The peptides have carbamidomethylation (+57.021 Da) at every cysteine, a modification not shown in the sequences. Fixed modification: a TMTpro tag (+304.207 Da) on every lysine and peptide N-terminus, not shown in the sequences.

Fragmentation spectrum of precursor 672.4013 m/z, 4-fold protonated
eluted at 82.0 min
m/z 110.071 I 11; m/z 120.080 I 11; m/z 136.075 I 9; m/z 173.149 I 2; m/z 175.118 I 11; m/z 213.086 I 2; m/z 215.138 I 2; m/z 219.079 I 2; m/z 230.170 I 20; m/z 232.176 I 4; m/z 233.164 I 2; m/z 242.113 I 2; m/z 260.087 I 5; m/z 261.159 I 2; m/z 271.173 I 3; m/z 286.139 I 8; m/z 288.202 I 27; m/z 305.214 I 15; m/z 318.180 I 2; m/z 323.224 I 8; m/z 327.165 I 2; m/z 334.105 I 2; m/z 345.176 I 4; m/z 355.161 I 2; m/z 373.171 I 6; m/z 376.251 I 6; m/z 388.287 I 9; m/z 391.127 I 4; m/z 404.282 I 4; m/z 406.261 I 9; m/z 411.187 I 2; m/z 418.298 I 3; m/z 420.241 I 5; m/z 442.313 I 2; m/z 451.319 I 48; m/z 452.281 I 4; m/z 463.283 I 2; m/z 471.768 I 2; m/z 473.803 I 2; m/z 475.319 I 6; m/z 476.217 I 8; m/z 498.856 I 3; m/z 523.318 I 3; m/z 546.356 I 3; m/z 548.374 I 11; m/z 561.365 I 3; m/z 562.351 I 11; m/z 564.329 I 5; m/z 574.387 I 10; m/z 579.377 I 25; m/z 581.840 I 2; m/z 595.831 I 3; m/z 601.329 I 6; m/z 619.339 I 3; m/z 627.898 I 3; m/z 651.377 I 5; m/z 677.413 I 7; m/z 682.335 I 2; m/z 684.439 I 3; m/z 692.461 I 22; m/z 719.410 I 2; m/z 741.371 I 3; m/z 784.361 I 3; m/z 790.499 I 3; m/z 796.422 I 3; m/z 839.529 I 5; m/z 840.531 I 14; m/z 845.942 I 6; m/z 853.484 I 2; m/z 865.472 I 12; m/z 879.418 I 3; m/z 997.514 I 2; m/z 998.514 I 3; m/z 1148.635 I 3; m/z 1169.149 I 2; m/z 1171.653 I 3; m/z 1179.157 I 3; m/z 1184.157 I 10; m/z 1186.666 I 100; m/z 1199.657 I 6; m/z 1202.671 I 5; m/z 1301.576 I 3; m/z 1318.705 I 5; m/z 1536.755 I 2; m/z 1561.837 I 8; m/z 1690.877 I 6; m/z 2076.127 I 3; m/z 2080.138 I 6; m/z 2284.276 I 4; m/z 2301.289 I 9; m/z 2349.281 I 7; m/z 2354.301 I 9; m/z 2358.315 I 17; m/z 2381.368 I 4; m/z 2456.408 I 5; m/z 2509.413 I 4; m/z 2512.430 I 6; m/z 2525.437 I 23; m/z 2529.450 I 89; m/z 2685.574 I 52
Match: ASTLLRDEELEEIKK
Estimated confidence: 0.90
Alternative assignments: none found
PTMs: only the fixed ones
Chemical formula: C100[13C]21H207N23[15N]6O37
Calculated monoisotopic mass: 2685.5734 Da
Precursor error: +1.0 ppm
Bond coverage: 12 of 14
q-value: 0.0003
Observed mass: 2685.576 Da
Explained peaks:
* 451.319 = y1
* 305.214 = whole tag
* 1561.837 = b11
* 677.413 = b4
* 376.251 = b1
* 845.942 = b12²⁺
* 1690.877 = b12
* 564.329 = b3
* 684.439 = y6²⁺
* 627.898 = y5²⁺
* 790.499 = b5
* 498.856 = y3²⁺
* 442.313 = y2²⁺
* 463.283 = b2
* 473.803 = b6²⁺

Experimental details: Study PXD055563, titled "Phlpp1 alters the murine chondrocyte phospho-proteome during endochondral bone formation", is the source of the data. Organism: Mus musculus. The sample: material: chondrocytes; extract: total protein (unenriched); fraction: 03. The peptides result from digestion with trypsin. Analysis was carried out on Orbitrap Fusion Lumos.